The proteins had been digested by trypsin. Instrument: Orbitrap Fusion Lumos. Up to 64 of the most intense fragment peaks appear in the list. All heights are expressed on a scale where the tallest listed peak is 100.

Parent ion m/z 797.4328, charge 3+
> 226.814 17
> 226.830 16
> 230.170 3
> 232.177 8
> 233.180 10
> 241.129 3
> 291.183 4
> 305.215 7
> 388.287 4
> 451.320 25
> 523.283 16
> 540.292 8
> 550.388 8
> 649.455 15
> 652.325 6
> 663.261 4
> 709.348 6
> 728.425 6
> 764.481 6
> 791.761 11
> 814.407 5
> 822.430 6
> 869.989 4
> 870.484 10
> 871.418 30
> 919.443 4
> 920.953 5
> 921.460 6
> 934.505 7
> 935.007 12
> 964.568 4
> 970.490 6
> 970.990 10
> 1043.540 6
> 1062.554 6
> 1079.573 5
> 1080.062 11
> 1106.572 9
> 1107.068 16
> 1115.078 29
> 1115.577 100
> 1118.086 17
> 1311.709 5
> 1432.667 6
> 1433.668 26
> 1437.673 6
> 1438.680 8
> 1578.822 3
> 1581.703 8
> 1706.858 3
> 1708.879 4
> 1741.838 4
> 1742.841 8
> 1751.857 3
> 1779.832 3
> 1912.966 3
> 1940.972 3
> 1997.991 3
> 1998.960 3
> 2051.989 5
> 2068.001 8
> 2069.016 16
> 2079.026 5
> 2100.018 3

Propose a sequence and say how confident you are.
(tmtpro)-W(diox)EGITRPYSAEDVVK(tmtpro) (probable, 90%)

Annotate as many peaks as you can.
871.418,b12^2
451.320,y1
523.283,b1
649.455,y3
935.007,y14^2 13C
791.761,precursor-NH3^3
970.990,b14^2 13C
550.388,y2
540.292,b6^2
1742.841,b12 13C
305.215,tag ion
934.505,y14^2
921.460,b13^2 13C
709.348,b3
1062.554,b6-NH3
822.430,b4
764.481,y4
652.325,b2
970.490,b14^2
1311.709,y9
920.953,b13^2
1079.573,b6
1741.838,b12
663.261,PYSAED internal
869.989,y13^2
964.568,y6

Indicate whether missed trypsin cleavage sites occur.
No missed cleavages.

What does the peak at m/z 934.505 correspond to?
m/z 934.505, ion y14^2, the last 14 residues (EGITRPYSAEDVVK), charge 2+.

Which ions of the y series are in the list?
y1, y2, y3, y4, y6, y9, y13 and y14.

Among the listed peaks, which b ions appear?
b1, b2, b3, b4, b6, b12, b13 and b14.